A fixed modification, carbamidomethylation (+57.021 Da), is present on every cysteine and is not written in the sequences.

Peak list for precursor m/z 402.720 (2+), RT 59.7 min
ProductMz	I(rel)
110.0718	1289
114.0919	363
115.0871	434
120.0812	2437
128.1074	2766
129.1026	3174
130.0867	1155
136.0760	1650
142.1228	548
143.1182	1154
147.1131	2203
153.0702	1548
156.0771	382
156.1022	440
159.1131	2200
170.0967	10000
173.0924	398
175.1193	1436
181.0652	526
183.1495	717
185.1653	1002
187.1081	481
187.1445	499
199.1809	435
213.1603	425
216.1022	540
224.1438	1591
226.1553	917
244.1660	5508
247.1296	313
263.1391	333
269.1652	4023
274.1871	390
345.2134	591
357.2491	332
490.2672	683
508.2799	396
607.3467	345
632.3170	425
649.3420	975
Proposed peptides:
1. TTMNLPK	90%
Theoretical neutral mass: 803.4211 Da
Explained intensity: 24%
Cleavages seen: 3 of 6
Organism: Equus caballus
Observed mass: 803.425 Da
Stretches of unproven order: T1-N4
What each peak is:
y2: 244.1660
y1-H2O: 129.1026
y1: 147.1131
y1-NH3: 130.0867
y2-H2O: 226.1553
y3: 357.2491

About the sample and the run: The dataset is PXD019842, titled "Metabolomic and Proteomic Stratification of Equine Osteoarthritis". Sample: Equus caballus. Sample details: material: synovial fluid; extract: ProteoMiner depleted. The digestion used trypsin. The mass spectrometer was Q Exactive.